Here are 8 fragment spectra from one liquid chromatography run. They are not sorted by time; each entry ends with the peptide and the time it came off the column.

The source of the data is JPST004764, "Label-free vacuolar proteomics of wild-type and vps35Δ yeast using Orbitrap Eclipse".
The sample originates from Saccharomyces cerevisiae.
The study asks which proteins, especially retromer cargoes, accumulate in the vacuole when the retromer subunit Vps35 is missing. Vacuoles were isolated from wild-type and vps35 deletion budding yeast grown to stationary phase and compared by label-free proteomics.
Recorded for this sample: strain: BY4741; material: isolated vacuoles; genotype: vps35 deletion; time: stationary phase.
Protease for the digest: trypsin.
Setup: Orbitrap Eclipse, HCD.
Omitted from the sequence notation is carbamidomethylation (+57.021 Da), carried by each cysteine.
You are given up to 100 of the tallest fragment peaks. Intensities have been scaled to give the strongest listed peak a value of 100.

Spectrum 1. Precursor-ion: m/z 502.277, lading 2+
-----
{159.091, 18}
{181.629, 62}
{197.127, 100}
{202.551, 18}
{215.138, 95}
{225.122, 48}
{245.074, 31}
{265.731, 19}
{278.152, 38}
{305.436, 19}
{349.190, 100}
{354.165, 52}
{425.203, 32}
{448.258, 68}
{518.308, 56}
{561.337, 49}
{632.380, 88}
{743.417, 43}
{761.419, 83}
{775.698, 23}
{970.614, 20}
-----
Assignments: y2+ = 278.152, y3+ = 349.190, y4+ = 448.258, y5+ = 561.337, y6+ = 632.380, y7+ = 761.419, y7-H2O+ = 743.417, b2-H2O+ = 225.122, b3-H2O+ = 354.165, b4-H2O+ = 425.203, a2+ = 215.138
Best hit: ELEALVAMK (99%)
Retention time: 38.8 min

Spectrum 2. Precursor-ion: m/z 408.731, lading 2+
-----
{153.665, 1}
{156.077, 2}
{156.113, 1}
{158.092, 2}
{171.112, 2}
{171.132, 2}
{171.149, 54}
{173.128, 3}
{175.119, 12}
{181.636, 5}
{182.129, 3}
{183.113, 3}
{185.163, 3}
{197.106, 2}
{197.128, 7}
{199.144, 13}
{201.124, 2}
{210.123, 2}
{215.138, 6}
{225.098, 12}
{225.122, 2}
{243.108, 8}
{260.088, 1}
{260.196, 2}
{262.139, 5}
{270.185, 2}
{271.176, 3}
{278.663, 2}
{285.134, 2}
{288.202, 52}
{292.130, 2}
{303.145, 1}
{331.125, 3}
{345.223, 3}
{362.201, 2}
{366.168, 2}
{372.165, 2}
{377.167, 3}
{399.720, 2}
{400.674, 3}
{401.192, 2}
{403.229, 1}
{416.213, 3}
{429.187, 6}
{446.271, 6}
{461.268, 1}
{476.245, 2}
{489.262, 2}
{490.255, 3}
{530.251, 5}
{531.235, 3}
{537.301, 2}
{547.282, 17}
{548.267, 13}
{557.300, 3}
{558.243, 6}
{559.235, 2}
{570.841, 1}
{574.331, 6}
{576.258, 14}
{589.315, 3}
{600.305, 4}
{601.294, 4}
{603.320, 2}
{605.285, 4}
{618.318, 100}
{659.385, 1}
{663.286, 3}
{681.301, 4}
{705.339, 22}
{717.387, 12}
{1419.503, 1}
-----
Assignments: y1+ = 175.119, y2+ = 288.202, y3+ = 403.229, y5+ = 547.282, y6+ = 618.318, y7+ = 717.387, b2+ = 199.144, y1-NH3+ = 158.092, y2-NH3+ = 271.176, y5-NH3+ = 530.251, y6-H2O+ = 600.305, y6-NH3+ = 601.294, a2+ = 171.149, internal VA = 171.112, internal GSD = 260.088, internal AGSD = 331.125
Best hit: VVAGSDLR (99%)
Retention time: 11.2 min

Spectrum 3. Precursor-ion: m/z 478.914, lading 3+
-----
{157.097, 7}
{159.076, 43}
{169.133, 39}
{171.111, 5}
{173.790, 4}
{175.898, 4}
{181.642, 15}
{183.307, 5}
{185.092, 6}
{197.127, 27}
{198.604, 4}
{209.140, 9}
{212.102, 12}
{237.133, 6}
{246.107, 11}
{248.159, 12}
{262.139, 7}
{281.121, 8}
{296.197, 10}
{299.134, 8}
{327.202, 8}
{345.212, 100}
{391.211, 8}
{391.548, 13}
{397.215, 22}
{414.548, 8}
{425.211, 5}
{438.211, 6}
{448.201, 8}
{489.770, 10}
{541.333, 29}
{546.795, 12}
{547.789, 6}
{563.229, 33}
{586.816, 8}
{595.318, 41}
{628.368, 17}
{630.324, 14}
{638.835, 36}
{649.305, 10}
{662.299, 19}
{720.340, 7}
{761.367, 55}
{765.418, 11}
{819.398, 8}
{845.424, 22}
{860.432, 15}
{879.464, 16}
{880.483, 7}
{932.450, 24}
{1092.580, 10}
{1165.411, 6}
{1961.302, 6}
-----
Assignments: y2+ = 248.159, y3+ = 345.212, y5+ = 541.333, y6+ = 628.368, y7+ = 765.418, y8+ = 879.464, y9++ = 489.770, y10+ = 1092.580, y10++ = 546.795, y11++ = 595.318, y11+++ = 397.215, y12++ = 638.835, b2+ = 159.076, b3+ = 246.107, y3-H2O+ = 327.202, y12-NH3++ = 630.324, internal SP-CO = 157.097, internal PV-CO = 169.133, internal SP = 185.092, internal PV = 197.127, internal PN = 212.102, internal SPN-H2O = 281.121, internal SPN = 299.134, internal PNVN = 425.211, internal PNVNHS = 649.305
Best hit: SASPNVNHSPVPTK (99%)
Retention time: 11.7 min

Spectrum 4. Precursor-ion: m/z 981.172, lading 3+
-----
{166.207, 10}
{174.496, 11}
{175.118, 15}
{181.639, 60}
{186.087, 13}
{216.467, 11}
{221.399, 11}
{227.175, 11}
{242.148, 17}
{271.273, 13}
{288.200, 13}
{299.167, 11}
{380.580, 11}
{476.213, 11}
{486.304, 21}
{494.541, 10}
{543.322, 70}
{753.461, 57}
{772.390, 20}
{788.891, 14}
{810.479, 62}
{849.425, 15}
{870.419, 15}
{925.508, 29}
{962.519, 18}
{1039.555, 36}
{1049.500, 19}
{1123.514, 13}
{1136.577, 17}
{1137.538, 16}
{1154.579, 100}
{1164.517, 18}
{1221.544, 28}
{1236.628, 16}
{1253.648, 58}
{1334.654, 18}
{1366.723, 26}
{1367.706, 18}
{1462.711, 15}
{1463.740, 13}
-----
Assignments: y1+ = 175.118, y2+ = 288.200, y4+ = 486.304, y5+ = 543.322, y7+ = 753.461, y8+ = 810.479, y9+ = 925.508, y10+ = 1039.555, y11+ = 1154.579, y12+ = 1253.648, y13+ = 1366.723, b2+ = 242.148, b7+ = 772.390, b9+ = 1049.500, b10+ = 1164.517, b11+ = 1221.544, b12+ = 1334.654, b13+ = 1462.711, y11-H2O+ = 1136.577, y11-NH3+ = 1137.538, y12-NH3+ = 1236.628, internal LL = 227.175, internal GLQ = 299.167
Best hit: QLYNGPVNYDGLQLLVDNN[Deamidated]GPLGPTLR (98%)
Retention time: 62.6 min

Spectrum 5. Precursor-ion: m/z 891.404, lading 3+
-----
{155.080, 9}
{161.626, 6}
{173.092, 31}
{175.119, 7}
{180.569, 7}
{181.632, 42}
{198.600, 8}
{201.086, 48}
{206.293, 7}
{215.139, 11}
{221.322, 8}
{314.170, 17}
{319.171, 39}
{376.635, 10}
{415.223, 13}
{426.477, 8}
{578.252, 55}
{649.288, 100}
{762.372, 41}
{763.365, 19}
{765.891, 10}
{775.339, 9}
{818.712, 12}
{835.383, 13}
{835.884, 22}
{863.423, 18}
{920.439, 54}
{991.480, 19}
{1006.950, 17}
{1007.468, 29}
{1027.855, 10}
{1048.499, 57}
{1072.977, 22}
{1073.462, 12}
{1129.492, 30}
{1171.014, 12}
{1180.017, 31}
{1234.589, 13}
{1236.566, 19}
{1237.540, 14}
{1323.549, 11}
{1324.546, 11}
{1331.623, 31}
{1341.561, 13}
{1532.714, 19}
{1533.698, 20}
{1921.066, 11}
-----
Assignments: y1+ = 175.119, y3+ = 319.171, y6+ = 578.252, y7+ = 649.288, y8+ = 762.372, y9+ = 863.423, y10+ = 920.439, y11+ = 991.480, y12+ = 1048.499, y13+ = 1234.589, y14+ = 1331.623, y17+ = 1532.714, y18++ = 835.383, y21++ = 1006.950, y23++ = 1129.492, y24++ = 1180.017, y25++ = 1236.566, b2+ = 201.086, b3+ = 314.170, b4+ = 415.223, b7+ = 775.339, b13+ = 1341.561, y24-H2O++ = 1171.014, b13-H2O+ = 1323.549, b13-NH3+ = 1324.546, a2+ = 173.092, internal LT = 215.139, y18++ 13C = 835.884
Best hit: AELTNMDEVHGGSPWGAGTIAGSDGSR (99%)
Retention time: 41.8 min

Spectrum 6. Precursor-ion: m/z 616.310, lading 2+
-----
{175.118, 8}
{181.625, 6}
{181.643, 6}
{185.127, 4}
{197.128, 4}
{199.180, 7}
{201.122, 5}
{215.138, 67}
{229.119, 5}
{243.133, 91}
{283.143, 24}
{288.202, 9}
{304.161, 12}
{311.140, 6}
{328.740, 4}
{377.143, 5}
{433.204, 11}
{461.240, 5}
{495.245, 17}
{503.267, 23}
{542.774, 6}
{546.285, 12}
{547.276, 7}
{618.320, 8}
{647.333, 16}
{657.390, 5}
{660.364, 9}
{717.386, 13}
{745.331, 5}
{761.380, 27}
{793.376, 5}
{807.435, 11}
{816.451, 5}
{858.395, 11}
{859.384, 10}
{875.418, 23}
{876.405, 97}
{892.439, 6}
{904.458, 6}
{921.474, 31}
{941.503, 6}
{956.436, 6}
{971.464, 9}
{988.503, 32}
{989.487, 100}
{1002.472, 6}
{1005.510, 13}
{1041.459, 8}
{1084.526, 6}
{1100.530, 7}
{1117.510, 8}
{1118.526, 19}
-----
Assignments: y1+ = 175.118, y2+ = 304.161, y3+ = 433.204, y4+ = 546.285, y5+ = 647.333, y6+ = 761.380, y7+ = 876.405, y8+ = 989.487, y8++ = 495.245, y9+ = 1118.526, b2+ = 243.133, y7-H2O+ = 858.395, y7-NH3+ = 859.384, y8-H2O+ = 971.464, y9-H2O+ = 1100.530, a2+ = 215.138, internal IN[Deamidated]-CO = 201.122, internal IN[Deamidated] = 229.119
Best hit: IEIN[Deamidated]NTLEER (90%) or IEINN[Deamidated]TLEER (5%)
The site of the modification is ambiguous.
Retention time: 31.3 min

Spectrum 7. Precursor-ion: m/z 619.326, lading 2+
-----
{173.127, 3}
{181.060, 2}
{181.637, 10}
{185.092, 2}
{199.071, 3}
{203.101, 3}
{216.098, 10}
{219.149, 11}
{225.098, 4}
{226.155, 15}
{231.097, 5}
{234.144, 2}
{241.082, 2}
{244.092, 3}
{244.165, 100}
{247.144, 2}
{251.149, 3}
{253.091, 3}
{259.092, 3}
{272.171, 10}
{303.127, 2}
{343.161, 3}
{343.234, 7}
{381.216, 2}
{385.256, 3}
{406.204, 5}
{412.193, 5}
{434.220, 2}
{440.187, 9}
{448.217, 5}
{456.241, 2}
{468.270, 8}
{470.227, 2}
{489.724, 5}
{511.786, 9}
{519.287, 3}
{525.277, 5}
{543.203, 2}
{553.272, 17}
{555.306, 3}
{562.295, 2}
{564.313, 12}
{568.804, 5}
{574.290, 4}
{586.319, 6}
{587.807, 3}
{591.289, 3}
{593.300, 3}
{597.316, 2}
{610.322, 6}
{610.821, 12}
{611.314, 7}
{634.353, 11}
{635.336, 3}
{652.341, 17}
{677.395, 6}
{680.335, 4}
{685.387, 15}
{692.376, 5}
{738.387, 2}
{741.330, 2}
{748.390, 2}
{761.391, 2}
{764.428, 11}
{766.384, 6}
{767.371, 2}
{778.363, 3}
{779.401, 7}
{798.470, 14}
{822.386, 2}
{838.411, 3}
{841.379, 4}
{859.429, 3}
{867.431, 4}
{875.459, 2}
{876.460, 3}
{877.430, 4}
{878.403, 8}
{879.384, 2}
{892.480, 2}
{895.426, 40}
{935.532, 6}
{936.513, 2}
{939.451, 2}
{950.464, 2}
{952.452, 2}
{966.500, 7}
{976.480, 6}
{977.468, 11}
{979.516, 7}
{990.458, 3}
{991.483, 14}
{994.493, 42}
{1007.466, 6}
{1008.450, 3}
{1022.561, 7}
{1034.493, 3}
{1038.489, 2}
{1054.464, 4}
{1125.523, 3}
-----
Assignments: y2+ = 244.165, y3+ = 343.234, y5+ = 586.319, y6+ = 685.387, y7+ = 798.470, y8+ = 935.532, y8++ = 468.270, y9+ = 1022.561, y9++ = 511.786, y10++ = 568.804, b2+ = 216.098, b3+ = 303.127, b4+ = 440.187, b5+ = 553.272, b6+ = 652.341, b7+ = 766.384, b8+ = 895.426, b8++ = 448.217, b9+ = 994.493, y2-H2O+ = 226.155, b2-NH3+ = 199.071, b8-NH3+ = 878.403, b9-H2O+ = 976.480, b9-NH3+ = 977.468, a4+ = 412.193, a5+ = 525.277, a7+ = 738.387, a8+ = 867.431, a9+ = 966.500, prec-H2O++ = 610.322, prec-NH3++ = 610.821, internal SH = 225.098, internal NE = 244.092, internal HL = 251.149, internal VNE = 343.161, internal LVNE = 456.241
Best hit: TNSHLVNEVPK (99%)
Retention time: 28.7 min

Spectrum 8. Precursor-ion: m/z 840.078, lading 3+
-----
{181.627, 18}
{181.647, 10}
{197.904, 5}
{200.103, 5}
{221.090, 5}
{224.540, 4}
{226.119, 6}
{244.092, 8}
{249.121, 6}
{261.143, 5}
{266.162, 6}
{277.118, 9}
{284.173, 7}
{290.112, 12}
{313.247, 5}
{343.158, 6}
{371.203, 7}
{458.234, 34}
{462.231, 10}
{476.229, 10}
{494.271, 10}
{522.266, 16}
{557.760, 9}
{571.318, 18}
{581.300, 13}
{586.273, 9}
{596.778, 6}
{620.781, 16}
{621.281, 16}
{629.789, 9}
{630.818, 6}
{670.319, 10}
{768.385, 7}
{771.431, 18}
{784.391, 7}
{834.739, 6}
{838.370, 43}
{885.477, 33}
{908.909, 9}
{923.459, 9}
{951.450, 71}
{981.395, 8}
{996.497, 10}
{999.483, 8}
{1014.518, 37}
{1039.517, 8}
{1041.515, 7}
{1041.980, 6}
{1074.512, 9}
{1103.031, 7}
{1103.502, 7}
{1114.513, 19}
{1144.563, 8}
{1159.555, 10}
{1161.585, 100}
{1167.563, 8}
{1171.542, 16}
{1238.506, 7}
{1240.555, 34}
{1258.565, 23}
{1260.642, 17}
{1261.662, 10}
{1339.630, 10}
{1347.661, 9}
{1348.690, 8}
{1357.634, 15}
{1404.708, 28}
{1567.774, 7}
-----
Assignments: y2+ = 284.173, y3+ = 371.203, y4+ = 458.234, y5+ = 571.318, y7+ = 771.431, y8+ = 885.477, y9+ = 1014.518, y10+ = 1161.585, y10++ = 581.300, y13+ = 1404.708, y14+ = 1567.774, y14++ = 784.391, b5+ = 522.266, b9+ = 838.370, b10+ = 951.450, b10++ = 476.229, b11+ = 1114.513, b11++ = 557.760, b12+ = 1171.542, b12++ = 586.273, b13+ = 1258.565, b13++ = 629.789, b14+ = 1357.634, b21++ = 1074.512, y2-H2O+ = 266.162, y10-NH3+ = 1144.563, b13-H2O+ = 1240.555, b13-H2O++ = 620.781, b14-H2O+ = 1339.630, b14-H2O++ = 670.319, b18-H2O++ = 908.909, a5+ = 494.271, a10+ = 923.459, internal YG = 221.090, internal EN = 244.092, internal FE-CO = 249.121, internal FE = 277.118, internal GGDI = 343.158, b13-H2O++ 13C = 621.281
Best hit: VGDHISGGDIYGSVFENSLISSHK (99%)
Retention time: 54.1 min